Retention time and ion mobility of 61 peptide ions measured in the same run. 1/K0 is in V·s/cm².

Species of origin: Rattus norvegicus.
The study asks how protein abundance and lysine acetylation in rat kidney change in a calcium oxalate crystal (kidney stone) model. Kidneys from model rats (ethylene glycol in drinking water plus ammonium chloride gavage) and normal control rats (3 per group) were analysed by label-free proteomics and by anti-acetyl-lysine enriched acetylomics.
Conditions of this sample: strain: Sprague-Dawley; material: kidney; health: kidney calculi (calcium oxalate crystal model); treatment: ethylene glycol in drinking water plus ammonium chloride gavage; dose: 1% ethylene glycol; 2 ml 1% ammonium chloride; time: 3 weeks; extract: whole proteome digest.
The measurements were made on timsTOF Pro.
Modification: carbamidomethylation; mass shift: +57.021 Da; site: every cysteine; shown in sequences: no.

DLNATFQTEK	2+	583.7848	27.5	0.913
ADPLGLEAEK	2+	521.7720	32.0	0.859
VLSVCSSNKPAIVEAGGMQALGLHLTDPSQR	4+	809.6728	67.7	1.047
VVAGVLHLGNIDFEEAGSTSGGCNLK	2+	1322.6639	67.8	1.338
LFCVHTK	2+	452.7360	16.0	0.840
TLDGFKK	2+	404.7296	10.5	0.787
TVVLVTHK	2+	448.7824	13.3	0.834
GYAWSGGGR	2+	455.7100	18.5	0.821
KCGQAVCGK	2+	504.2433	4.8	0.833
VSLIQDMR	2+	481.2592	38.1	0.847
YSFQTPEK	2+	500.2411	22.2	0.864
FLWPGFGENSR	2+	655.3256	71.2	0.951
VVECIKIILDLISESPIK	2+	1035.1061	85.6	1.276
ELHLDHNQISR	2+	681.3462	15.7	1.014
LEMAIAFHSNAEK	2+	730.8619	40.4	1.026
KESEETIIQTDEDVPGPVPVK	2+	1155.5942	48.0	1.300
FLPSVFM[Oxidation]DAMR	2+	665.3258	70.3	0.998
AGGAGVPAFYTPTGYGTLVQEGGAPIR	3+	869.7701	70.8	1.112
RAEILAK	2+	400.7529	8.7	0.831
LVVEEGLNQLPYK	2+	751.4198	56.8	1.057
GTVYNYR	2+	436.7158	13.2	0.814
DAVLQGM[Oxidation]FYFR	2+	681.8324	63.3	0.978
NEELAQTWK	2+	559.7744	26.2	0.909
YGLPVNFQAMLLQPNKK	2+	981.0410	77.7	1.233
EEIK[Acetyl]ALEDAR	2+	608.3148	41.8	0.968
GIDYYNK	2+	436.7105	15.5	0.799
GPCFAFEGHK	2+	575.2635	25.3	0.933
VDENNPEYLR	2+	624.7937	20.4	0.942
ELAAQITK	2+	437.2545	15.3	0.823
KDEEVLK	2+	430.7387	7.9	0.812
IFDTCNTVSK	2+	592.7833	20.9	0.933
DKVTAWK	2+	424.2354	11.3	0.772
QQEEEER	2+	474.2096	5.0	0.829
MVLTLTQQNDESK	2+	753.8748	37.1	1.055
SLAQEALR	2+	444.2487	21.4	0.828
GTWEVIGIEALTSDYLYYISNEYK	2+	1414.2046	89.7	1.329
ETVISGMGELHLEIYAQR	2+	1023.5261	69.4	1.270
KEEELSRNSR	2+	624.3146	30.9	0.968
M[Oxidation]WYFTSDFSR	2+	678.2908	62.0	0.976
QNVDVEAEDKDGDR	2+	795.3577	9.0	1.031
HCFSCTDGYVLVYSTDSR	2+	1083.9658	48.1	1.227
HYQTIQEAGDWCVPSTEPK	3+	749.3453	42.8	0.963
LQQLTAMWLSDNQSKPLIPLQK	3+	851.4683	77.3	0.984
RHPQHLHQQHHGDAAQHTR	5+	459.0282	4.1	0.795
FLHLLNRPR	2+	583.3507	26.8	0.975
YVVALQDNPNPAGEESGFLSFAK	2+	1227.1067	77.4	1.347
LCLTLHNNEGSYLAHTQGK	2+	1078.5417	36.4	1.246
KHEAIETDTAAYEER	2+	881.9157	13.0	1.131
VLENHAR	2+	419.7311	6.4	0.827
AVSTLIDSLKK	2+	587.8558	40.6	0.959
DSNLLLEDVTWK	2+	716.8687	74.8	0.991
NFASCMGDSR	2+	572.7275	18.0	0.886
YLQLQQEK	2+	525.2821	20.8	0.890
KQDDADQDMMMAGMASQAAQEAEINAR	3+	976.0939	64.5	1.188
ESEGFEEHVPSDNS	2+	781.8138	22.9	1.031
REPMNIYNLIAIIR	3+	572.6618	79.9	0.859
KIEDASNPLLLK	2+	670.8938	37.7	0.995
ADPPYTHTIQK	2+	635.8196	13.7	0.991
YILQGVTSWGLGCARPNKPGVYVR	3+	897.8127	62.4	1.092
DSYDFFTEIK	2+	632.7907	68.7	0.960
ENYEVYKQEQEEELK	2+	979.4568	24.7	1.237